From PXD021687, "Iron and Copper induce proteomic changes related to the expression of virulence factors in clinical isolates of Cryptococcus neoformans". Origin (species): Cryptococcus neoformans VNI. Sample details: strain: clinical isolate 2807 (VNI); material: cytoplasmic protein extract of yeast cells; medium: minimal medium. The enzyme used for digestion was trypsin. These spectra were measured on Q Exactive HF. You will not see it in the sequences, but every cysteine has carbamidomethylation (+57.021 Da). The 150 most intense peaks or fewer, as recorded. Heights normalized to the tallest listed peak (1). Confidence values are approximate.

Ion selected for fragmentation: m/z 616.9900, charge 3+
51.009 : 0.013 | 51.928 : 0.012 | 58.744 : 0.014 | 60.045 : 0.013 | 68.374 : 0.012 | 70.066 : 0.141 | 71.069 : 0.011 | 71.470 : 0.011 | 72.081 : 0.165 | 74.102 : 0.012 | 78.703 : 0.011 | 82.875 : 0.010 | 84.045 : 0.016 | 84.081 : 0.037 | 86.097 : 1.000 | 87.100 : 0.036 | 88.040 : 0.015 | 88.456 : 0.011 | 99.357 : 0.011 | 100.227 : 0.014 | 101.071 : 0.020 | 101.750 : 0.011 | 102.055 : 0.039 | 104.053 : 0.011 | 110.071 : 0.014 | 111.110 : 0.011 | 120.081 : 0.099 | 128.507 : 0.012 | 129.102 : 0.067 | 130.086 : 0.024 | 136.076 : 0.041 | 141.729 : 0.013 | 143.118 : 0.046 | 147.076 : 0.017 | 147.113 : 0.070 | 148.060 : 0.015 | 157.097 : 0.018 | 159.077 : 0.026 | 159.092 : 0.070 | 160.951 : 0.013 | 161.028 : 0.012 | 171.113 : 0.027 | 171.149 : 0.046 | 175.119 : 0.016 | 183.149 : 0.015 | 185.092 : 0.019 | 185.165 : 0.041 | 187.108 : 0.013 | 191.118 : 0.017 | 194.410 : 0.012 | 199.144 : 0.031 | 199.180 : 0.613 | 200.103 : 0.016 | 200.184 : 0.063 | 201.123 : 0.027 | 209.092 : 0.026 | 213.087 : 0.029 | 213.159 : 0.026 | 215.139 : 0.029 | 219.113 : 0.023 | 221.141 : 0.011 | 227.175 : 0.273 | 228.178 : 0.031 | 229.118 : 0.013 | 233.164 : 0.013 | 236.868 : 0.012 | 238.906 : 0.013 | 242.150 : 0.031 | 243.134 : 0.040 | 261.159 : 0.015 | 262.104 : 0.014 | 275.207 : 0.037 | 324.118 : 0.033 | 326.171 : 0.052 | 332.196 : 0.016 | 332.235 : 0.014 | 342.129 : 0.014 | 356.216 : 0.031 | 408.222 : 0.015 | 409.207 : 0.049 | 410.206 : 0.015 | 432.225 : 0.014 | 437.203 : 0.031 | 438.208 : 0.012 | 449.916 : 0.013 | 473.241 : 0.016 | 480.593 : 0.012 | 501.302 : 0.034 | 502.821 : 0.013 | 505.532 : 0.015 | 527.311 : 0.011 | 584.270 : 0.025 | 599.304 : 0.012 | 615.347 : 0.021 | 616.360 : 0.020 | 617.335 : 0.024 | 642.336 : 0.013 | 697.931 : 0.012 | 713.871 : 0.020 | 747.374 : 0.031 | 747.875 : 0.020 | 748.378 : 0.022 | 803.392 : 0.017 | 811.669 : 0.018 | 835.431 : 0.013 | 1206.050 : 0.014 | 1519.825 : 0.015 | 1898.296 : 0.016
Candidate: LIEPDLFWGYNPEKK
ID confidence: 99%
Modified residues: none
Elemental formula: C89H129N19O24
Theoretical neutral mass: 1847.9458 Da
Error: +1.3 ppm
Backbone bonds with an ion: 7 of 14
Source protein: Fatty acid synthase subunit alpha, fungi type (CNAG_02100, J9VSX5)
Protein positions: 674-688
Organism: Cryptococcus neoformans
Observed mass: 1847.948 Da
Annotation: 86.097 imm(L/I) | 199.180 a2 | 227.175 b2 | 70.066 imm(P) | 120.081 imm(F) | 147.113 y1 | 159.092 imm(W) | 129.102 y1-H2O | 200.184 a2 M+1 | 326.171 PDL internal | 136.076 imm(Y) | 243.134 IE internal | 102.055 imm(E) | 275.207 y2 | 84.081 imm(K-NH3) | 87.100 imm(L/I) M+1 | 501.302 y4 | 324.118 EPD-H2O internal | 356.216 b3 | 747.374 y12²⁺ | 242.150 y4-H2O²⁺ | 228.178 b2 M+1 | 213.087 PD internal | 215.139 IE-CO internal | 201.123 DL-CO internal | 130.086 y1-NH3 | 748.378 y12²⁺ M+2 | 615.347 y5 | 747.875 y12²⁺ M+1 | 185.092 PD-CO internal | 473.241 PDLF internal | 84.045 imm(E-H2O) | 261.159 LF internal | 88.040 imm(D) | 342.129 EPD internal | 835.431 y7 | 233.164 LF-CO internal | 229.118 DL internal | 71.069 imm(P) M+1